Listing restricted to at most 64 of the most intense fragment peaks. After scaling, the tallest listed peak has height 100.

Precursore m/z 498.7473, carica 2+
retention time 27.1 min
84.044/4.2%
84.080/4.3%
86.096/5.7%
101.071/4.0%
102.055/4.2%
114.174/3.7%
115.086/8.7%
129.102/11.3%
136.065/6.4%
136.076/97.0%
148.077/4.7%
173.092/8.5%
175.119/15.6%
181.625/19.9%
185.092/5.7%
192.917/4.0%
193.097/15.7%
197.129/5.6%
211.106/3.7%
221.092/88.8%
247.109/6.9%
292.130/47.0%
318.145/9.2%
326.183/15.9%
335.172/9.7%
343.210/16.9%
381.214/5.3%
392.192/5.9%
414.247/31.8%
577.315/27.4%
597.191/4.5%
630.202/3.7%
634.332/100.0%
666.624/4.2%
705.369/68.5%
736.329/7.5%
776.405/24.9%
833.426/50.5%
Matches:
* YGAAGYAPAR, probability 99%
Elemental formula: C45H65N13O13
Calculated mass: 995.4825 Da
Explained intensity: 79%
Bonds covered: 8 of 9
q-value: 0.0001
Observed mass: 995.480 Da
Assigned peaks:
84.044/4.2% <unknown>
84.080/4.3% <unknown>
86.096/5.7% <unknown>
101.071/4.0% <unknown>
102.055/4.2% <unknown>
114.174/3.7% <unknown>
115.086/8.7% <unknown>
129.102/11.3% <unknown>
136.065/6.4% <unknown>
136.076/97.0% <imm(Y)>
148.077/4.7% <unknown>
173.092/8.5% <unknown>
175.119/15.6% <y(1)>
181.625/19.9% <unknown>
185.092/5.7% <unknown>
192.917/4.0% <unknown>
193.097/15.7% <a(2)>
197.129/5.6% <unknown>
211.106/3.7% <unknown>
221.092/88.8% <b(2)>
247.109/6.9% <unknown>
292.130/47.0% <b(3)>
318.145/9.2% <unknown>
326.183/15.9% <y(3)-NH3>
335.172/9.7% <unknown>
343.210/16.9% <y(3)>
381.214/5.3% <unknown>
392.192/5.9% <unknown>
414.247/31.8% <y(4)>
577.315/27.4% <y(5)>
597.191/4.5% <unknown>
630.202/3.7% <unknown>
634.332/100.0% <y(6)>
666.624/4.2% <unknown>
705.369/68.5% <y(7)>
736.329/7.5% <unknown>
776.405/24.9% <y(8)>
833.426/50.5% <y(9)>

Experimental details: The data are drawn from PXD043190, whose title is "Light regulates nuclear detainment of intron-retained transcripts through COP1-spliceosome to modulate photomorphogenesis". The analysed material came from Arabidopsis thaliana. Conditions of this sample: genotype: DCS3 overexpression (HA tag); treatment: immunoprecipitation bait DCS3 (HA tag). Digestion of the proteins employed trypsin. For these measurements the instrument was Orbitrap Fusion and fragmentation was done by HCD.